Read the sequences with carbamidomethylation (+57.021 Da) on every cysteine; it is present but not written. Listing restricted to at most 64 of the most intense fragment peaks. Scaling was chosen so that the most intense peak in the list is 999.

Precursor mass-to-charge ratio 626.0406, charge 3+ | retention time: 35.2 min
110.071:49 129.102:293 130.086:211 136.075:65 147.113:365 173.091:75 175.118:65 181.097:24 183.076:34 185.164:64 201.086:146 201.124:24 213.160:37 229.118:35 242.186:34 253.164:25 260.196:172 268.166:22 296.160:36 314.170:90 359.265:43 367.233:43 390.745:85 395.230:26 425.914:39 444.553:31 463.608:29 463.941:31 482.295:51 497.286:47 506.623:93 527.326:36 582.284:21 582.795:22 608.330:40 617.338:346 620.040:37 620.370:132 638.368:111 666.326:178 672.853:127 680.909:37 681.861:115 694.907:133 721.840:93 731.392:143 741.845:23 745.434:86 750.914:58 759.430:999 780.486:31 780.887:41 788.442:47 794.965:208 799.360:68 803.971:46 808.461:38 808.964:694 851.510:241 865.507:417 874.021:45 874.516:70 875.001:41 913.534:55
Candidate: IRSHISIRPSQLEVLK (confidence 0.90)
Mods: none | Theoretical neutral mass: 1875.1054 Da | Precursor mass error: -2.9 ppm | Species: Mus musculus | Precursor neutral mass: 1875.100 Da
Interpreted peaks: H immonium (110.071), y1-H2O (129.102), y1-NH3 (130.086), y1 (147.113), int(VL-CO) (185.164), int(IS) (201.124), int(VL) (213.160), int(EV) (229.118), y2-H2O (242.186), b2-NH3 (253.164), y2 (260.196), y3 (359.265), b8++ (482.295), prec-H2O+++ (620.040), prec-NH3+++ (620.370), b11++ (638.368), b12++ (694.907), b13-NH3++ (750.914), b13++ (759.430), y14-H2O++ (794.965), y14++ (803.971), b14++ (808.964), b15++ (865.507), y8 (913.534)

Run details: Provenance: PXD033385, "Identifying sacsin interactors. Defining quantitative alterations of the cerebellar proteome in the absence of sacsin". The study covers Homo sapiens and Mus musculus. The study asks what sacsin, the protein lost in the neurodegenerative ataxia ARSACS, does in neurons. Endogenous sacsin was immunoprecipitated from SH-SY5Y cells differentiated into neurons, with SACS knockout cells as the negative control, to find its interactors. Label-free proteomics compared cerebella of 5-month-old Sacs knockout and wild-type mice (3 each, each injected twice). Experimental condition: strain: C57BL/6; material: cerebellum; genotype: wild type; extract: whole tissue lysate (8 M urea); method: Orbitrap Exploris 480. The proteins underwent trypsin digestion. Fragmentation: HCD.